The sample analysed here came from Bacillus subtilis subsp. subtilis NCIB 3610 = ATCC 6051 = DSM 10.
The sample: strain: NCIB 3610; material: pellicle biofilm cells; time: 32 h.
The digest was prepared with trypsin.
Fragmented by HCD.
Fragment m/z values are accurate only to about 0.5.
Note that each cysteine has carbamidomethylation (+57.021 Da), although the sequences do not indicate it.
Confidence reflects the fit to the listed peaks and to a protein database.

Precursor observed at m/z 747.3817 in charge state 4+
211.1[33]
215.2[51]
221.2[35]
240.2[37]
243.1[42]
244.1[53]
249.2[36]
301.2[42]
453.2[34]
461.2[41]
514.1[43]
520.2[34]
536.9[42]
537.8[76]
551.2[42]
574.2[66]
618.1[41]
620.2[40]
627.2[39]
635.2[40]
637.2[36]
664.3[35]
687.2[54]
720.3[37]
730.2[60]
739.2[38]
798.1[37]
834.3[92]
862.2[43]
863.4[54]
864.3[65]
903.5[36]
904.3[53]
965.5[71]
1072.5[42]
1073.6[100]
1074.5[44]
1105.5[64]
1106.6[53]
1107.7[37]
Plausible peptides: {"TIYDNVQAYLDTLENKPTCVQVFVR": "high"}
Mass error: +2.4 ppm | Intensity explained: 19% | Cleavages seen: 6 of 24 | Source protein: 6-carboxy-5,6,7,8-tetrahydropterin synthase (queD, O31676) | Organism: Bacillus subtilis | Residues the ladder does not order: T1-I2, Y3-Q7, A8-L10, D11-L13, E14-K16, P17-Q21, V22-R25
Annotated peaks:
215.2: b2
520.2: y4
739.2: y12(2+)
834.3: b7
903.5: y15(2+)
1105.5: y9
1106.6: y9 13C